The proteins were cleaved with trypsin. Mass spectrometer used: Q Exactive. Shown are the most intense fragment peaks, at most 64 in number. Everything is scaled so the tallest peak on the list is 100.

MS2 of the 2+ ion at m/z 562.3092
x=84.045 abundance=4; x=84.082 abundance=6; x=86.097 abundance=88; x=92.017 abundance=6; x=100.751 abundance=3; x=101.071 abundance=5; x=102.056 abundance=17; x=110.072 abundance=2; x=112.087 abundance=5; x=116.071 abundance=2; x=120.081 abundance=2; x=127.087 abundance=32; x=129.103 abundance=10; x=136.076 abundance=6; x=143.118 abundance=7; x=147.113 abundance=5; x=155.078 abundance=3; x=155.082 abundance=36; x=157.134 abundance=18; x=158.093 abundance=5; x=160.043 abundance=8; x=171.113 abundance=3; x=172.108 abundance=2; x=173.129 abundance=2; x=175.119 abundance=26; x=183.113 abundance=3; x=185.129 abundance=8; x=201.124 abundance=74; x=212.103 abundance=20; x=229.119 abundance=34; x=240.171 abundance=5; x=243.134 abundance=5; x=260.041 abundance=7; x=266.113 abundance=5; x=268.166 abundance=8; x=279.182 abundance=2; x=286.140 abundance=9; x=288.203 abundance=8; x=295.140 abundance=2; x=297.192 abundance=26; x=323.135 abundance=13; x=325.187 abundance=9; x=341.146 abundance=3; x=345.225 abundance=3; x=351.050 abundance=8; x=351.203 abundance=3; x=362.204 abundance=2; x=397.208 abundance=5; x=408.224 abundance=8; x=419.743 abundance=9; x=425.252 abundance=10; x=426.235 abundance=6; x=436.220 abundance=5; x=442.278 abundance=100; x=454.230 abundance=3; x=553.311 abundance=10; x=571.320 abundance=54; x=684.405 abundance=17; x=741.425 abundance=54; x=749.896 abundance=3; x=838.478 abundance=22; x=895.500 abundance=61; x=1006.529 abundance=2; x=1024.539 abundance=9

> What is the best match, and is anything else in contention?
VEGPGIEPGIR
Match confidence: very high

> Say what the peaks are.
- y4+, 442.278
- imm(L/I), 86.097
- a2+, 201.124
- y9+, 895.500
- y5+, 571.320
- y7+, 741.425
- internal GP, 155.082
- b2+, 229.119
- internal GP-CO, 127.087
- y1+, 175.119
- y8+, 838.478
- internal GPG, 212.103
- y6+, 684.405
- imm(E), 102.056
- y4-NH3+, 425.252
- b3+, 286.140
- y8++, 419.743
- internal GPGI, 325.187
- y10+, 1024.539
- internal PGI, 268.166
- y2+, 288.203
- internal GI-CO, 143.118
- internal PGIE, 397.208
- imm(R-NH3), 112.087
- y1-NH3+, 158.093
- internal IE, 243.134
- imm(E-H2O), 84.045
- internal EGPG, 341.146
- internal GI, 171.113
- y3+, 345.225
- y10-H2O+, 1006.529